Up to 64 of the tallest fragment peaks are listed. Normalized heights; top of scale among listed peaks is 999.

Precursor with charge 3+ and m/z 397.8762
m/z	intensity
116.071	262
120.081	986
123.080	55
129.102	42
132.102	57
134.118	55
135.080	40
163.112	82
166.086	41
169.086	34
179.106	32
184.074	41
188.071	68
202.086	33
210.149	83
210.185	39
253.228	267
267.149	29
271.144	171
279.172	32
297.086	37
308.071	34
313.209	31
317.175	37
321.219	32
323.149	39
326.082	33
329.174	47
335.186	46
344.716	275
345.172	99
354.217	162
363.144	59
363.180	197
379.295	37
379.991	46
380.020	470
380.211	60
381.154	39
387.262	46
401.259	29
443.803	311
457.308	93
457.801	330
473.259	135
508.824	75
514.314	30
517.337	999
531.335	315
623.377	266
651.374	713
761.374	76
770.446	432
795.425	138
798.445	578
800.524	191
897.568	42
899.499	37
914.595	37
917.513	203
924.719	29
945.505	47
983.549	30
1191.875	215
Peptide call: FPRLHFFMP - firm
Modified residues: none
Elemental formula: C60H82N14O10S
Theoretical neutral mass: 1190.6059 Da
Precursor error: +0.7 ppm
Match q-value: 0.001
Fragment annotation:
* 116.071 = y(1)
* 514.314 = b(4)
* 651.374 = b(5)
* 798.445 = b(6)
* 945.505 = b(7)
* 473.259 = b(7)^2
* 623.377 = a(5)
* 770.446 = a(6)
* 917.513 = a(7)
* 120.081 = imm(F)

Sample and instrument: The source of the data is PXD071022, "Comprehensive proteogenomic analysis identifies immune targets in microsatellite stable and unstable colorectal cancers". The sample comes from Homo sapiens. Sample details: material: primary tumor tissue (colon); clinical group: colorectal adenocarcinoma; extract: HLA class I peptides (W6/32 immunoprecipitation). Digestion enzyme: none used. Data acquired on Orbitrap Ascend.